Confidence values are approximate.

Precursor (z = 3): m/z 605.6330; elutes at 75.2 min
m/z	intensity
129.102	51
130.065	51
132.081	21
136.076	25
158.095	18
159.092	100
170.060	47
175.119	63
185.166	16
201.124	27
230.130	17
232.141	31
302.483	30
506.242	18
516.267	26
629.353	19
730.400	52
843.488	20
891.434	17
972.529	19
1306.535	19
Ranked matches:
1) WAQDNDIELTLFHGR (0.99)
Formula: C81H119N23O25; Matched intensity: 53%
Annotation: 158.10 -> y_1-NH3 | 159.09 -> W immonium | 175.12 -> y_1 | 230.13 -> a_2 | 232.14 -> y_2 | 516.27 -> y_4 | 629.35 -> y_5 | 730.40 -> y_6 | 843.49 -> y_7 | 972.53 -> y_8

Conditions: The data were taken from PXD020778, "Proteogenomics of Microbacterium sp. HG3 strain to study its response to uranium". The sample was sourced from Microbacterium sp. Experimental condition: strain: HG3. Proteins were digested with trypsin. These spectra were measured on Q Exactive HF.